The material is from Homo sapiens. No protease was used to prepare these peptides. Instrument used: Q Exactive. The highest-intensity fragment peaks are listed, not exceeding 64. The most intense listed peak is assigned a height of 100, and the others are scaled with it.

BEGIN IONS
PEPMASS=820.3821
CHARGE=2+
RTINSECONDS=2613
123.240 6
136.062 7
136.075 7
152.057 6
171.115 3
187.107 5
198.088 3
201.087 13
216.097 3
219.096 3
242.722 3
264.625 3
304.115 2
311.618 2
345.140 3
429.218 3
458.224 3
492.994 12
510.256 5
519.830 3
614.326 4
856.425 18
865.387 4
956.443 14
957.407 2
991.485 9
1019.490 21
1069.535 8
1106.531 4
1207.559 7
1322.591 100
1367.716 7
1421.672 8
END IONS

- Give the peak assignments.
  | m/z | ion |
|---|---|
| 219.096 | y(2) |
| 345.140 | b(3) |
| 458.224 | b(4) |
| 614.326 | b(5) |
| 856.425 | b(7) |
| 1019.490 | b(8) |
| 510.256 | b(8)++ |
| 1106.531 | b(9) |
| 1207.559 | b(10) |
| 1322.591 | b(11) |
| 1421.672 | b(12) |
| 201.087 | y(2)-H2O |
| 198.088 | int. SQ-H2O |
| 216.097 | int. SQ |
| 304.115 | int. STD |
| 136.075 | Imm-Y |

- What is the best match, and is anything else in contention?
  [Acetyl]-SSQIRQNYSTDVEA
Probability correct: 99%

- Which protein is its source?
  Ferritin light chain (FTL, P02792), residues 2 to 15.

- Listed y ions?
  y2.

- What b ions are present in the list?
  b3, b4, b5, b7, b8, b9, b10, b11 and b12.